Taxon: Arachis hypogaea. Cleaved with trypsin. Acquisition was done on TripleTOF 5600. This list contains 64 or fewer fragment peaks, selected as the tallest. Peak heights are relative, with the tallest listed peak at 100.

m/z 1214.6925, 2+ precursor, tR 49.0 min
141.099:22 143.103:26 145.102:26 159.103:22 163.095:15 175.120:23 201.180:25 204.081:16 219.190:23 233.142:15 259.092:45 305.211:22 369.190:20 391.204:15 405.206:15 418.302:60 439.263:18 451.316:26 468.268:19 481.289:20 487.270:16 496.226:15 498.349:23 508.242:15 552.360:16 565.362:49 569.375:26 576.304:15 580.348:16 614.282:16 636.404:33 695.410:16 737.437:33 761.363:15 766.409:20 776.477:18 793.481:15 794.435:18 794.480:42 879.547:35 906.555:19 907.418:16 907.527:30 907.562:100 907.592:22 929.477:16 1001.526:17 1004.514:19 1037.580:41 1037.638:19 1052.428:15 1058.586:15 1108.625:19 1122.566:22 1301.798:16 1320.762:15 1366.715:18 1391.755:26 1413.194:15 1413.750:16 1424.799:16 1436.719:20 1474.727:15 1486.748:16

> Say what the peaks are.
y1 +R 175.120, y4 +PLL 498.349, y5 +A 569.375, y9 1037.580, y10 +A 1108.625, y14 1424.799, b1 +(itraq8)-L 418.302, b2 +F 565.362, b3 +A 636.404, b4 +T 737.437, b5 +G 794.480, b6 +I 907.562, b11 1320.762, b12 +A 1391.755, y5-NH3 552.360, y7-H2O 793.481, b5-H2O 776.477, intact tag 305.211

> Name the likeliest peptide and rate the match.
(itraq8)-LFATGIPSSAAAPEIEAPLLR, probability 99%

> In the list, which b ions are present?
b1, b2, b3, b4, b5, b6, b11 and b12.

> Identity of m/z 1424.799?
m/z 1424.799: y14, the last 14 residues (SSAAAPEIEAPLLR), charge 1+.